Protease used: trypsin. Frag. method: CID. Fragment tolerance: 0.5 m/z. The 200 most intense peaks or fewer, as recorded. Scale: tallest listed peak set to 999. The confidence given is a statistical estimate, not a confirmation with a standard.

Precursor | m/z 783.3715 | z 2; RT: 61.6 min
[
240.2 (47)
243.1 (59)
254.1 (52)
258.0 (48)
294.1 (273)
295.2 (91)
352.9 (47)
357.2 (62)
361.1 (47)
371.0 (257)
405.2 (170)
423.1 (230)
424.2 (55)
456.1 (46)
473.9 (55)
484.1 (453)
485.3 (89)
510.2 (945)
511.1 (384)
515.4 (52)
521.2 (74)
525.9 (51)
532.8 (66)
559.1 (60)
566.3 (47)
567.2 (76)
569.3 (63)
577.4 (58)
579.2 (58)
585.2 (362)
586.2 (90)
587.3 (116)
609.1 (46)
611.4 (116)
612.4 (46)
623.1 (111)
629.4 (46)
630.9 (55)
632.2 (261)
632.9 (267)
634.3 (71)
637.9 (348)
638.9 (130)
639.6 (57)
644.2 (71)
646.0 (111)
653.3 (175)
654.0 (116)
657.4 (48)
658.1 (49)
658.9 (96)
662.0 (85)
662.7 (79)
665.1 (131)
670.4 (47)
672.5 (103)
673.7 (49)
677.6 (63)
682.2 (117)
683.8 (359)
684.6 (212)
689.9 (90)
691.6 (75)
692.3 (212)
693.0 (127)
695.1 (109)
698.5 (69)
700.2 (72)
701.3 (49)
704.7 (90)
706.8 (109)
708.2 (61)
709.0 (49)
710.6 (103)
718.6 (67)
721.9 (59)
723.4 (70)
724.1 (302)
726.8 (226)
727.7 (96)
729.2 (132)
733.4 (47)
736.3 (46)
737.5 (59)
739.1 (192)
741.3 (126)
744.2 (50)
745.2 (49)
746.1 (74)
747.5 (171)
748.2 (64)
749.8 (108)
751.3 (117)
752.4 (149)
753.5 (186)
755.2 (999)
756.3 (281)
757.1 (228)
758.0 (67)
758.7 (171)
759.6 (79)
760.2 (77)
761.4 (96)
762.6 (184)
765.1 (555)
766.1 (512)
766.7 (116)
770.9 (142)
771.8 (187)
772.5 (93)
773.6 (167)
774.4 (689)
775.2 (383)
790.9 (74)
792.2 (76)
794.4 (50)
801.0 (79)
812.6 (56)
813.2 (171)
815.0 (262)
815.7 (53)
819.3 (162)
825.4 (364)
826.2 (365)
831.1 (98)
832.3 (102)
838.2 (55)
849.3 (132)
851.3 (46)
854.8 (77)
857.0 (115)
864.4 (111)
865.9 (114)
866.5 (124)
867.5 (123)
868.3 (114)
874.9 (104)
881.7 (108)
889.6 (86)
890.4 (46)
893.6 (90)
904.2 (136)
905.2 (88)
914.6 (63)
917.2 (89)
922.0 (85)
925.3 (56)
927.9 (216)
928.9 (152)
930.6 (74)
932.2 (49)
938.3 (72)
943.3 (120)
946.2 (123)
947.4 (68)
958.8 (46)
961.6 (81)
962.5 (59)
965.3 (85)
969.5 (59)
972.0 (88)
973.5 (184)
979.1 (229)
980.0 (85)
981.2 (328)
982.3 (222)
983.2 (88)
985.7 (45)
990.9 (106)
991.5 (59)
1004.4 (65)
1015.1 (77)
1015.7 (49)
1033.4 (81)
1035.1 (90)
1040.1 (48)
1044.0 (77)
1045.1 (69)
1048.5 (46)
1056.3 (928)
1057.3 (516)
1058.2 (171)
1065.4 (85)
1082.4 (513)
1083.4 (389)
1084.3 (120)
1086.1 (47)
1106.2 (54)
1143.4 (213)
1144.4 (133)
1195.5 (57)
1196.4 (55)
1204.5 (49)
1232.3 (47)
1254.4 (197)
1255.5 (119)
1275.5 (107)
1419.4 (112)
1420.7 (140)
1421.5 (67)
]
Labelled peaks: 294.1: y2 +FK, 423.1: y3 +E, 510.2: y4 +S, 623.1: y5 +I, 751.3: y6 +Q, 981.2: y8 +DD, 1082.4: y9 +T, 1195.5: y10 +L, 726.8: y12²⁺ +EQ, 243.1: b2 +[+42.0106]-AE, 371.0: b3 +Q, 484.1: b4 +L, 585.2: b5 +T, 700.2: b6 +D, 943.3: b8 +DQ, 1056.3: b9 +I, 1143.4: b10 +S, 1419.4: b12 +EF, 849.3: y7-NH3, 1065.4: y9-NH3, 352.9: b3-H2O, 567.2: b5-H2O, 682.2: b6-H2O, 925.3: b8-H2O, 1254.4: b11-H2O, 456.1: a4, 774.4: precursor-H2O²⁺, 424.2: y3 isotope, 485.3: b4 isotope, 511.1: y4 isotope, 586.2: b5 isotope, 982.3: y8 isotope, 1057.3: b9 isotope, 1083.4: y9 isotope, 1144.4: b10 isotope, 1196.4: y10 isotope, 1255.5: b11-H2O isotope
ID: [+42.0106]-AEQLTDDQISEFK
Probability: 99%
Modified residues: acetylation on the N-terminus
Theoretical neutral mass: 1564.7257 Da
Share of listed intensity explained: 32%
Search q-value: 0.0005
Residues whose order the peaks leave open: none